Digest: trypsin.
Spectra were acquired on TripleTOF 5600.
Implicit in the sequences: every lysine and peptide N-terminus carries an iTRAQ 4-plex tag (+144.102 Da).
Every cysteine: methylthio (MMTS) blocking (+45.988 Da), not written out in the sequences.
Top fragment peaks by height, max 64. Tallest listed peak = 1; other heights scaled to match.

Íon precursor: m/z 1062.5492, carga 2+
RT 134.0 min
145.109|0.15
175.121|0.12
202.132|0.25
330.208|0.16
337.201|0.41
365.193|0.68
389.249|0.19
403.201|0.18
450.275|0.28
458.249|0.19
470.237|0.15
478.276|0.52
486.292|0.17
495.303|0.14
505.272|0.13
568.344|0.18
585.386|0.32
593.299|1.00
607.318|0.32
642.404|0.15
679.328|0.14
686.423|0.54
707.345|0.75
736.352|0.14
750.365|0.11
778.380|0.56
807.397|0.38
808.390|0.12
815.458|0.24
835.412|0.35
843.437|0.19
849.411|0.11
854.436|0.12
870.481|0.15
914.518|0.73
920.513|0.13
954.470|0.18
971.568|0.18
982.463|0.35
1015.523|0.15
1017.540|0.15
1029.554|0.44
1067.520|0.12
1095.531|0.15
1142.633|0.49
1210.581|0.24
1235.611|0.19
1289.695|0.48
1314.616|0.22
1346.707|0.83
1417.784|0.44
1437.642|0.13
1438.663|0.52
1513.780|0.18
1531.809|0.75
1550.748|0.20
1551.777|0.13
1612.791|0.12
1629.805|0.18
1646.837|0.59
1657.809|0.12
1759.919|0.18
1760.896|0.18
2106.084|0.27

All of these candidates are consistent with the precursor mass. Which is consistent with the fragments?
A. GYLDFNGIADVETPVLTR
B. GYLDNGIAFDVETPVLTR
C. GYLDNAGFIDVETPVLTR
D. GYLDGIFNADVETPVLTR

The answer is C. b and y ion matches: 14 for A, 16 for B, 22 for C and 14 for D.

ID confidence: very high, 99%
Fragment matches:
mz,ion
175.121,y1 +R
389.249,y3 +LT
686.423,y6 +TPV
815.458,y7 +E
914.518,y8 +V
1029.554,y9 +D
1142.633,y10 +I
1289.695,y11 +F
1346.707,y12 +G
1417.784,y13 +A
1531.809,y14 +N
1646.837,y15 +D
1759.919,y16 +L
202.132,b1 +G
365.193,b2 +Y
478.276,b3 +L
593.299,b4 +D
707.345,b5 +N
778.380,b6 +A
835.412,b7 +G
982.463,b8 +F
1210.581,b10 +ID
568.344,y5-NH3
1513.780,y14-H2O
1629.805,y15-NH3
337.201,a2
450.275,a3
954.470,a8
145.109,intact tag